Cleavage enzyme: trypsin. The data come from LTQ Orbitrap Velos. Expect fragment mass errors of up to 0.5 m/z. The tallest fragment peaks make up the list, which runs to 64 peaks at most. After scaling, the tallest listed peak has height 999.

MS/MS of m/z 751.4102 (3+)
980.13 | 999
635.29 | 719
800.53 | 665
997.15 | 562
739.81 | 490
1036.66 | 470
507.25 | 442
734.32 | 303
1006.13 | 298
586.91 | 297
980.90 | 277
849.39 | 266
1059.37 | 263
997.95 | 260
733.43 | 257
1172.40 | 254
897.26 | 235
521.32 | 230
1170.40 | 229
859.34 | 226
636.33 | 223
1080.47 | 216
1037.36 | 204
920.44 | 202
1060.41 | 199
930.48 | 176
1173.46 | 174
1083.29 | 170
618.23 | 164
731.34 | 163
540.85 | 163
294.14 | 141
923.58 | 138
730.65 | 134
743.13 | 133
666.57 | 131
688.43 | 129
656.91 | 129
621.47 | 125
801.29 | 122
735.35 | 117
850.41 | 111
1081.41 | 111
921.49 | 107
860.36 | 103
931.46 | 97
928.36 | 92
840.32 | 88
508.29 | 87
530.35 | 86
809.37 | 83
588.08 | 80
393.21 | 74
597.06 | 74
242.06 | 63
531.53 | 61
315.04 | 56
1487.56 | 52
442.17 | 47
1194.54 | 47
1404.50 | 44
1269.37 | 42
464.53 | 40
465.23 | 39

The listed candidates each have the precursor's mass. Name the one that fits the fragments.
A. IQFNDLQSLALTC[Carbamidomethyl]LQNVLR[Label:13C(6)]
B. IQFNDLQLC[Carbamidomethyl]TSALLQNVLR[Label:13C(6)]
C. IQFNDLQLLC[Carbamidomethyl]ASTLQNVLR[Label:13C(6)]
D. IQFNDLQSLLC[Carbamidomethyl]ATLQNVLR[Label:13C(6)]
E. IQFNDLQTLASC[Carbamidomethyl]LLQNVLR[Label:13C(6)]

D. The b and y ion matches total 11 for A, 9 for B, 10 for C, 16 for D and 9 for E.

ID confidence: near certain, 99%
Ions assigned: b17 2+ (980.13); y5 (635.29); b14-H2O 2+ (800.53); y17-H2O 2+ (997.15); b18 2+ (1036.66); y4 (507.25); y17 2+ (1006.13); b10 2+ (586.91); y7 (849.39); b9 (1059.37); b10 (1172.40); b9-H2O 2+ (521.32); b7 (859.34); y5 isotope (636.33); y9 (1080.47); y8 (920.44); b9 isotope (1060.41); b16 2+ (930.48); b10 isotope (1173.46); b5 or y5-NH3 (618.23); b6 or y6-NH3 (731.34); y9 2+ (540.85); y2 (294.14); y16-H2O 2+ (923.58); y12-H2O 2+ (688.43); y7 isotope (850.41); y9 isotope (1081.41); y8 isotope (921.49); b7 isotope (860.36); b8-H2O (928.36); y4 isotope (508.29); b9 2+ (530.35); y3 (393.21); y10 2+ (597.06); b2 (242.06); b13-NH3 (1487.56)